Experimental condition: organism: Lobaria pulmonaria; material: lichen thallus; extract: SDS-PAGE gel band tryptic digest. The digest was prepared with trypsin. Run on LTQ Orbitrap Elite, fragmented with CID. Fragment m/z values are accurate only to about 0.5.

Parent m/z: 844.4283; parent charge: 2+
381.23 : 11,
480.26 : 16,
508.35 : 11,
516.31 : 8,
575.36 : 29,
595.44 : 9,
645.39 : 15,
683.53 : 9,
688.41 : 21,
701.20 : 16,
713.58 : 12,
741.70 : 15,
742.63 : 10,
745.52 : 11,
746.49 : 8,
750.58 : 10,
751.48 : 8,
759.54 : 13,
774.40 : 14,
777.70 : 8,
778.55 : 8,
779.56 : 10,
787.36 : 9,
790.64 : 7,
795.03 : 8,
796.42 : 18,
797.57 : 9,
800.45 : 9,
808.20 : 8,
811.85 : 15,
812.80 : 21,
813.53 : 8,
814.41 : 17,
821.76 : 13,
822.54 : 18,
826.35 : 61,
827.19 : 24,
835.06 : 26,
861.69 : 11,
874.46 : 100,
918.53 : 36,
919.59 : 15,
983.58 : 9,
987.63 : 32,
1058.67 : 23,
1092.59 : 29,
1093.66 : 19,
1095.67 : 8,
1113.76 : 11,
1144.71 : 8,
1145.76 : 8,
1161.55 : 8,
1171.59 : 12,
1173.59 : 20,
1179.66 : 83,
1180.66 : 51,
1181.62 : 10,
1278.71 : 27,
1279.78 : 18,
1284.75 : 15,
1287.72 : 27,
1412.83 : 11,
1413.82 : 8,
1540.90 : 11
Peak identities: 575.36 is y5, 688.41 is y6, 759.54 is y7, 874.46 is y8, 987.63 is y9, 1058.67 is y10, 1173.59 is y11, 1287.72 is y12, 750.58 is y14^2+, 814.41 is b8, 1113.76 is b11, 1412.83 is b14, 683.53 is b7-H2O, 796.42 is b8-H2O, 983.58 is b10-NH3, 1095.67 is b11-H2O, 701.20 is b7 or y13^2+, 797.57 is b8-H2O M+1, 1413.82 is b14 M+1
Assignment: TSVLNDALN(deam)AINNAEK - high
Molecular formula: C70H118N20O28
Theoretical neutral mass: 1686.8424 Da
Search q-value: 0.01